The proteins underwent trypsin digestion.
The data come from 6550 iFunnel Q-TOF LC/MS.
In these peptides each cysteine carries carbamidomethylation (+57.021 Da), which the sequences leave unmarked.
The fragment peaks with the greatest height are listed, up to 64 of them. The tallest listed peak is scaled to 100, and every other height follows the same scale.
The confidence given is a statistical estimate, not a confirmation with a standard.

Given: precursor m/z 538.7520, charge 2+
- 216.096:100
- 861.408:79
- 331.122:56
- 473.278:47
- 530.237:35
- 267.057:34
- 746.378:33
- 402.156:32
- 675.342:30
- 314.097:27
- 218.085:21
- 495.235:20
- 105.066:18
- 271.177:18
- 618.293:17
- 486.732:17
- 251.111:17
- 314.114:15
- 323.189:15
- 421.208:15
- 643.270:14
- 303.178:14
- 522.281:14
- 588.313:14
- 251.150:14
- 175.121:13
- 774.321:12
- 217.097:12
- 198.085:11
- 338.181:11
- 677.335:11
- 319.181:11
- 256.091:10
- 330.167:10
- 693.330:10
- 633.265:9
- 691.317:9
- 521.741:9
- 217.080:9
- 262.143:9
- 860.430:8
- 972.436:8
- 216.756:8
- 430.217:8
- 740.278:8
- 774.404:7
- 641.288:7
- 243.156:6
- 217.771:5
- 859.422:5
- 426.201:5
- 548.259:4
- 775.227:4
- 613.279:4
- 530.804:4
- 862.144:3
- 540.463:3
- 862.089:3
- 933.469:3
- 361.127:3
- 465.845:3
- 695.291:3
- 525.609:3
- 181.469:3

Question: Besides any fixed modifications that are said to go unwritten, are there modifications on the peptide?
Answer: No modifications to list.

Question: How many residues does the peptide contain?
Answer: It contains 10 residues.

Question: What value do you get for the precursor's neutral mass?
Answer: 1075.489 Da, which is the difference m/z − 1.00728 multiplied by 2.

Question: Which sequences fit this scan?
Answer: SQDASDGLQR
Probability: 0.99

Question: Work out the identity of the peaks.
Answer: 216.10 b2, 861.41 y8, 331.12 b3, 473.28 y4, 530.24 p-17^2+, 746.38 y7, 402.16 b4, 675.34 y6, 314.10 b3-17, 495.24 y9^2+, 486.73 y9-17^2+, 303.18 y2, 588.31 y5, 175.12 y1, 774.32 b8, 217.10 b2 13C, 198.09 b2-18, 338.18 y6^2+, 972.44 y9-17

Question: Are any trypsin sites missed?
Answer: It has none.

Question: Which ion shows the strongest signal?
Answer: That's b2 at m/z 216.096, in other words the first 2 residues (SQ), charge 1+.

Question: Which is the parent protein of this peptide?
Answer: Endothelial protein C receptor (PROCR, Q9UNN8), residues 18 to 27.